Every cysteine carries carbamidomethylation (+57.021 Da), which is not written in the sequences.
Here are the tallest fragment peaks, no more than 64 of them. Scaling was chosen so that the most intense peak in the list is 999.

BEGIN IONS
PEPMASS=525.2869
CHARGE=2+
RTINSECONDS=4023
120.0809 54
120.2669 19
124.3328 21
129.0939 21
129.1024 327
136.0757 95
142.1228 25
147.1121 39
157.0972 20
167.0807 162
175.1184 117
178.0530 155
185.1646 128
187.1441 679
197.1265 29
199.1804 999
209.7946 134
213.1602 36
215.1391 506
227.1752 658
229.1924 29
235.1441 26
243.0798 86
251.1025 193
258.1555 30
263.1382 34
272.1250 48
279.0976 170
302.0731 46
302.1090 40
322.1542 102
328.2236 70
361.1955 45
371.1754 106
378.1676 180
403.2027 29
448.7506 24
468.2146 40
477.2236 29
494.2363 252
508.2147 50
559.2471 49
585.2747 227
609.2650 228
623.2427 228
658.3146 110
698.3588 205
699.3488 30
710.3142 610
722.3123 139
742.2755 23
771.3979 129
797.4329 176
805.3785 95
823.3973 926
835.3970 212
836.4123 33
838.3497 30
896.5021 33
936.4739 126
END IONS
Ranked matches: {"LLLTDTSMR": 0.99}
Mods: none
Error: +0.5 ppm
Explained intensity: 56%
Protein match: Pyruvate carboxylase (BSQ49_07335, A0A3Q8CDK1)
Protein positions: 527-535
Organism: Liquorilactobacillus hordei
Peak annotations: 199.1804 -> a2 | 823.3973 -> y7 | 187.1441 -> internal-LT-CO | 227.1752 -> b2 | 710.3142 -> y6 | 215.1391 -> internal-LT | 494.2363 -> y4 | 609.2650 -> y5 | 936.4739 -> y8 | 175.1184 -> y1 | 805.3785 -> y7-H2O | 328.2236 -> internal-LLT | 197.1265 -> internal-LT-H2O

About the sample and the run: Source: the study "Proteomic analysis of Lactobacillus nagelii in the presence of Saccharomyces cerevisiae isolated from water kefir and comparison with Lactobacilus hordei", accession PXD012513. The sample: organism: Liquorilactobacillus hordei; strain: TMW 1.1822; material: whole culture cells; treatment: none (single culture); time: 10 hour; medium: water kefir medium. The peptides result from digestion with trypsin. Fragmentation by HCD; spectra measured on Q Exactive HF.